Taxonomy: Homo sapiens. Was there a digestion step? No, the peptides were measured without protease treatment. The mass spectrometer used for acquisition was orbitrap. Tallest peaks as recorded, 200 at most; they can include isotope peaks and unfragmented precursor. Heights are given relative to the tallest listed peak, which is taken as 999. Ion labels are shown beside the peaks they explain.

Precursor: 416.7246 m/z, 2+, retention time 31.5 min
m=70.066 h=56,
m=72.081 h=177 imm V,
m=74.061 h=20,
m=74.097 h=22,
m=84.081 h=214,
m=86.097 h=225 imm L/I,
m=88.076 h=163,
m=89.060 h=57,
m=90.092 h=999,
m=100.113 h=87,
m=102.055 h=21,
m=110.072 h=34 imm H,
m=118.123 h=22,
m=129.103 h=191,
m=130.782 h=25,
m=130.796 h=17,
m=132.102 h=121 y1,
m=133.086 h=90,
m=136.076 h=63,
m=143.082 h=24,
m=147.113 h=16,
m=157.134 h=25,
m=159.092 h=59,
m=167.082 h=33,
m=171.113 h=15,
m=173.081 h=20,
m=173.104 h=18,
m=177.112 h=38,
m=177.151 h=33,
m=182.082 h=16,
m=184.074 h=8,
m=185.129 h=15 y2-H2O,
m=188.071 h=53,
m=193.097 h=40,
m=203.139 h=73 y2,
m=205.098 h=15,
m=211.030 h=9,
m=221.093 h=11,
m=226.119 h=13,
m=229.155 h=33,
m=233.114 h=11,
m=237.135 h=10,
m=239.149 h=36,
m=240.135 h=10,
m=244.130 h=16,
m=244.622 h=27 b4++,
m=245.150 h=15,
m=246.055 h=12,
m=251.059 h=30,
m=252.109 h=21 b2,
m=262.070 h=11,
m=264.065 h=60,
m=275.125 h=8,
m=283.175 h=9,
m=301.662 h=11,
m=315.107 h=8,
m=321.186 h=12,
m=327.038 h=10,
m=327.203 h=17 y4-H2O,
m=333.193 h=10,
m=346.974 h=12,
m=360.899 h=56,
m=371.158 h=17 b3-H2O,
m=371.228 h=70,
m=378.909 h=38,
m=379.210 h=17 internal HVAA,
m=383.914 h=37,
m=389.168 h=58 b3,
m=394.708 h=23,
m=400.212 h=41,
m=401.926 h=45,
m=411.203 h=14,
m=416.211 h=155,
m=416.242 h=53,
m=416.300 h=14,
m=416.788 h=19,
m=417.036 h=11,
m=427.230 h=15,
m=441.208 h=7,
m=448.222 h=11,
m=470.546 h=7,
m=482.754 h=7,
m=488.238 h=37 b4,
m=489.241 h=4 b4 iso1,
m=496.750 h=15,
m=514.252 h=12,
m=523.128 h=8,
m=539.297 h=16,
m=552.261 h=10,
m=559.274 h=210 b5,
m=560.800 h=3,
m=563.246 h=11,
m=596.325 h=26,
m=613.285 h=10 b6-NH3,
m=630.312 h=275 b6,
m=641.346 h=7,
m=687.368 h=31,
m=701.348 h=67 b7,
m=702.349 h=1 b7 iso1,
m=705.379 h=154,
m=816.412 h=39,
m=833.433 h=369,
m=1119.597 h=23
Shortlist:
* NHHVAAAL, 99%
Monoisotopic mass: 831.4351 Da; Mass error: -0.6 ppm; Intensity explained: 25%; Cleavages seen: 6 of 7; Species: Homo sapiens; Observed mass: 831.435 Da